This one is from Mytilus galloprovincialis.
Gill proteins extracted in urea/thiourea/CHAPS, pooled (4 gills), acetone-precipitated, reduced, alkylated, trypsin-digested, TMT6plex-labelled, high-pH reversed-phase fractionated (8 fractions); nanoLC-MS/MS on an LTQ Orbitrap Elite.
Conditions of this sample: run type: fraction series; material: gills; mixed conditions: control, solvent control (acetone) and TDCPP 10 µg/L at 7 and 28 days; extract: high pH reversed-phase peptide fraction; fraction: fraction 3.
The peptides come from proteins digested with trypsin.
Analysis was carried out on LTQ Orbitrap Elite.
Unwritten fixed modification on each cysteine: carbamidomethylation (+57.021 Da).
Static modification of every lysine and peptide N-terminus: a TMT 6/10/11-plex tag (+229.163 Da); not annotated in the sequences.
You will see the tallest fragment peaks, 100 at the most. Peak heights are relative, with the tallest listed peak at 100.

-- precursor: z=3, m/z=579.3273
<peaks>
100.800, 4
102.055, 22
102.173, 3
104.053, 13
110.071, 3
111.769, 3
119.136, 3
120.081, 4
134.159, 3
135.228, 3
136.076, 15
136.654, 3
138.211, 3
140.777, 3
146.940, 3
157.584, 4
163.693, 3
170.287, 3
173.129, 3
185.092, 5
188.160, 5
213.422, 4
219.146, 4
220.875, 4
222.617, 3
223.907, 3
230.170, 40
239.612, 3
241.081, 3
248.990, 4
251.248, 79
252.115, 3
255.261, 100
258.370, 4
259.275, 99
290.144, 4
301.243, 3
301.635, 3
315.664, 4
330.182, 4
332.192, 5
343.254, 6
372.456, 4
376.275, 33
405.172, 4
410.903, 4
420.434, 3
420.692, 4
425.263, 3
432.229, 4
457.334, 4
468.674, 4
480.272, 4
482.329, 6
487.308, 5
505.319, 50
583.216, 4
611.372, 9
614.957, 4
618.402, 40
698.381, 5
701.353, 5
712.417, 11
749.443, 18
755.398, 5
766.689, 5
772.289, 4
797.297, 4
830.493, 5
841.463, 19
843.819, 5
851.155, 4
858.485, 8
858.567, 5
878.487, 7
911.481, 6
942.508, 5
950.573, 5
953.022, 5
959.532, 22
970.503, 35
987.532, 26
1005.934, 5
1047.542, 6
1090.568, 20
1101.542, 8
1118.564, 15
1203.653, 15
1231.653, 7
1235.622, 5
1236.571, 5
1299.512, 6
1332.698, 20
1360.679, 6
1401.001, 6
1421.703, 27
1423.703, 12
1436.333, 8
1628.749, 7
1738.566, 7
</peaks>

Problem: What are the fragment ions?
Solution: 376.275 = y1 +K, 505.319 = y2 +E, 618.402 = y3 +L, 749.443 = y4 +M, 878.487 = y5 +E, 343.254 = b1 +L, 858.485 = b5, 987.532 = b6 +E, 1118.564 = b7 +M, 1231.653 = b8 +L, 1360.679 = b9 +E, 487.308 = y2-H2O, 1090.568 = y7-H2O, 482.329 = b2-NH3, 611.372 = b3-NH3, 712.417 = b4-NH3, 841.463 = b5-NH3, 970.503 = b6-NH3, 1101.542 = b7-NH3, 830.493 = a5, 959.532 = a6, 1203.653 = a8, 1332.698 = a9, 102.055 = imm(E), 104.053 = imm(M), 230.170 = intact tag

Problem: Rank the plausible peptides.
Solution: LRETEEMLEK
Certainty: confident, 99%
Other candidates: n/a

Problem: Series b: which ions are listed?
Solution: b1, b5, b6, b7, b8 and b9.

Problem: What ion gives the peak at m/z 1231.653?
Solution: That peak, m/z 1231.653, is b8: the first 8 residues (LRETEEML), charge 1+.

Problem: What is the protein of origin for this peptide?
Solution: Charged multivesicular body protein 4 (MGAL_10B035934, A0A8B6C563), residues 28 to 37.

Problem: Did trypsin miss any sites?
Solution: It contains 1, located after R2.